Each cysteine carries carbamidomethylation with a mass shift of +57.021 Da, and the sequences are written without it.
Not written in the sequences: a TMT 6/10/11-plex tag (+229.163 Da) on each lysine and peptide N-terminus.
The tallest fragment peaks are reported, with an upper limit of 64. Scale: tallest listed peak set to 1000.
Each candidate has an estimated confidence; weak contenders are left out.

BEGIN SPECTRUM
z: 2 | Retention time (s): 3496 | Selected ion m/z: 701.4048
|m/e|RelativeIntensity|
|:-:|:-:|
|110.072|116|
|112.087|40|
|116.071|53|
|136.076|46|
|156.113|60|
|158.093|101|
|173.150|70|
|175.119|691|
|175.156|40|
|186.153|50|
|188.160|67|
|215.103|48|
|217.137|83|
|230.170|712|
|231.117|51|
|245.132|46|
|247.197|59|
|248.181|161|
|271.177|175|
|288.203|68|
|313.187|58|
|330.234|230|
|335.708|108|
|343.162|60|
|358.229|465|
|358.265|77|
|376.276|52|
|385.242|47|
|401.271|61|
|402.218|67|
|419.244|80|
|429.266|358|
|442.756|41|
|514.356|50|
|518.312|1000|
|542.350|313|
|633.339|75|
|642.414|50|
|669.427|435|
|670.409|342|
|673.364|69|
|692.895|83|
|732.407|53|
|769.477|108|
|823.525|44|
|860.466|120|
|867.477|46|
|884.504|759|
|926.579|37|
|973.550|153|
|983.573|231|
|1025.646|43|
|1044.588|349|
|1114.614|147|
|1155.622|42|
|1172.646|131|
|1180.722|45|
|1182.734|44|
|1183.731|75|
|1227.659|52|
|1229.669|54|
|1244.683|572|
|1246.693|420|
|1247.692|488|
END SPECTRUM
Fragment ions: Imm-R-17 = 112.087; y1-17 = 158.093; y1 = 175.119; VD internal = 215.103; MI-28 internal = 217.137; tag ion = 230.170; VM internal = 231.117; MI internal = 245.132; y2-17 = 271.177; y2 = 288.203; ALQ internal = 313.187; a1 = 330.234; QVD internal = 343.162; b1 = 358.229; a2 = 401.271; y3-17 = 402.218; y3 = 419.244; b2 = 429.266; a3 = 514.356; y4 = 518.312; b3 = 542.350; y5 = 633.339; a4 = 642.414; b4 = 670.409; precursor-17^2 = 692.895; y6 = 732.407; b5 = 769.477; y7 = 860.466; b6-17 = 867.477; b6 = 884.504; y8 = 973.550; b7 = 983.573; y9 = 1044.588; b8 = 1114.614
Rank 1: QALQVDVMIR
ID confidence: 0.99
Elemental formula: C58[13C]4H109N16[15N]O17S
Theoretical neutral mass: 1400.8013 Da
Intensity explained: 67%
Bond coverage: 9 of 9
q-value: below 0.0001
Protein: DUF4330 domain-containing protein (Synpcc7942_1932, Q31LV7)
Position in protein: 50-59
Taxon: Synechococcus elongatus

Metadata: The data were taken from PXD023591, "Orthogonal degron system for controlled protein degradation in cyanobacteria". organism=Synechococcus elongatus PCC 7942 = FACHB-805. Sample conditions: strain: PCC 7942; method: TMT labelling, nanoLC-MS/MS Q Exactive HF-X, HCD DDA; mixed conditions: uninduced, 2 h induced, 4 h induced degron system (3 replicates each). Protease used: trypsin.